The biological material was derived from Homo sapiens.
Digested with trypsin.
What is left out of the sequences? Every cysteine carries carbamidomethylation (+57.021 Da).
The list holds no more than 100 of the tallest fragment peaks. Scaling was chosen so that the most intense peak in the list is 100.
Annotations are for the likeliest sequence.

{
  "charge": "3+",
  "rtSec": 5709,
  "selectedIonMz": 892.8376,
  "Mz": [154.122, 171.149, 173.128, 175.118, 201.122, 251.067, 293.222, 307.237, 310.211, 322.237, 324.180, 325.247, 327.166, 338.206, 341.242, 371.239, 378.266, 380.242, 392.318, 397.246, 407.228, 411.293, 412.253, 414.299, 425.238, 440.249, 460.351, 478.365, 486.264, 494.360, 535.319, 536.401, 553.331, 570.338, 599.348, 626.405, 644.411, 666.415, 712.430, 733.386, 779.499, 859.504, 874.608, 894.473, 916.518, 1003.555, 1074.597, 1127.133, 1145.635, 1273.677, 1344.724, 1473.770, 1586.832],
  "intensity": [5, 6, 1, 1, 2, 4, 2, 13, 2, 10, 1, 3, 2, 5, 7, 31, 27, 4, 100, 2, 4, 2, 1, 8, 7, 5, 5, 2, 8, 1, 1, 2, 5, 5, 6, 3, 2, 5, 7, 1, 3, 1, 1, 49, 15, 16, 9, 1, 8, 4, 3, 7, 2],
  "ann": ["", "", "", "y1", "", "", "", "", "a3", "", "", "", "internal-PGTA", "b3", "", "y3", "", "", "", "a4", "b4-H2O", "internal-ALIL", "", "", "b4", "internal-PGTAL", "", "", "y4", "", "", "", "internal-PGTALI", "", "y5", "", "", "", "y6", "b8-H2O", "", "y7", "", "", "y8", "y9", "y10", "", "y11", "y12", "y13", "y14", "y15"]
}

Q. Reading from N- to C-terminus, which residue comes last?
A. Arginine (R).

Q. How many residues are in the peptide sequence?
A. 26 residues in total.

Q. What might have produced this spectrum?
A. (pyro)-QLLSPGTALILLEAQAASGFLLDPVR (prob. 99%)

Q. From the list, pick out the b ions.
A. b3 and b4.

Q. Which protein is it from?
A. Plectin (PLEC, Q15149), residues 2856 to 2881.

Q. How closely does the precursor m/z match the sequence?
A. theoretical_mz=892.8372; error=+0.4 ppm.